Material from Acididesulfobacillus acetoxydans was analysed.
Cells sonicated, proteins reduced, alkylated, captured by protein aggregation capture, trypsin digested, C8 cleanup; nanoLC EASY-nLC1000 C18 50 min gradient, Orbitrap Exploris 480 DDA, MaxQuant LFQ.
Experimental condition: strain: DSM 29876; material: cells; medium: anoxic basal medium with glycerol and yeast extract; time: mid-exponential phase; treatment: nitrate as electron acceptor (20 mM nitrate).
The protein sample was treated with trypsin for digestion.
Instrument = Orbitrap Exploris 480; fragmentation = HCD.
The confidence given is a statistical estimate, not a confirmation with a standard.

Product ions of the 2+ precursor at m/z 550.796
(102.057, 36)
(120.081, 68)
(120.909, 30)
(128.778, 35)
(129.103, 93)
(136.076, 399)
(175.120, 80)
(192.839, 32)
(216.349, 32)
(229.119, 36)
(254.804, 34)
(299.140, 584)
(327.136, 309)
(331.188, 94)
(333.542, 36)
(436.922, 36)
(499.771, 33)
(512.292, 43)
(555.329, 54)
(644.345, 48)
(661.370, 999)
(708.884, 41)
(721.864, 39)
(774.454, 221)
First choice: YYIPEIFR, 0.90
PTMs: none
Molecular formula: C55H77N11O13
Calculated mass: 1099.5702 Da
Intensity explained: 83%
Backbone bonds with an ion: 3 of 7
Protein: ATPase involved in chromosome partitioning (DEACI_0310, A0A8S0W5B9)
Order not shown by the fragments: P4-F7
Peaks accounted for:
661.37,y5
299.14,a2
136.08,imm. Y
327.14,b2
774.45,y6
331.19,y5²⁺
175.12,y1
120.08,imm. F
644.35,y5-NH3
102.06,imm. E